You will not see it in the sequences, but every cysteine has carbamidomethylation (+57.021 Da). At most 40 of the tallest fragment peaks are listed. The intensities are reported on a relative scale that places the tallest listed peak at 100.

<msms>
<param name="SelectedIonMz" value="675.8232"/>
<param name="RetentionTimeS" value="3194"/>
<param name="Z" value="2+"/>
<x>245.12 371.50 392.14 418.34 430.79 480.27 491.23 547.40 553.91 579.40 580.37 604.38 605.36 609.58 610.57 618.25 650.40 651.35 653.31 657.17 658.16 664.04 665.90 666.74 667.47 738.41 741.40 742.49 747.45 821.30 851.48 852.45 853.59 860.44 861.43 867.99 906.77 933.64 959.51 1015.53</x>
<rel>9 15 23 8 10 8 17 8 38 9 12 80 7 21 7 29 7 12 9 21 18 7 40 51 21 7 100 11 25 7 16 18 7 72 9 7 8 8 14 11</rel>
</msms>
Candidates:
#1 DEFVLHGENER[Label:13C(6)] [99%]
Modifications: a heavy SILAC label on R11; Formula: C51[13C]6H85N17O21; Calculated mass: 1349.6307 Da; Mass error: +0.8 ppm; Matched intensity: 62%; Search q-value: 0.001; Source protein: DNA-directed RNA polymerase I subunit RPA49 (RPA49, Q01080); Position in protein: 49-59; Order not shown by the fragments: G7-R11
What each peak is:
245.12  b2
392.14  b3
430.79  y7²⁺
480.27  y8²⁺
491.23  b4
553.91  y9²⁺
604.38  b5
605.36  b5 M+1
618.25  y10²⁺
666.74  precursor-H2O²⁺
741.40  b6
742.49  b6 M+1
747.45  y6
860.44  y7
861.43  y7 M+1
959.51  y8

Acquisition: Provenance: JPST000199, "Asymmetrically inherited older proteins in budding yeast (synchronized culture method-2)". The sample was sourced from Saccharomyces cerevisiae. Recorded for this sample: run type: fraction series; material: mother cells; time: one synchronized cell cycle from virgin G1 cells; fraction: 3. Digestion of the proteins employed trypsin. MS/MS acquired on LTQ Orbitrap. Expect fragment mass errors of up to 0.5 m/z.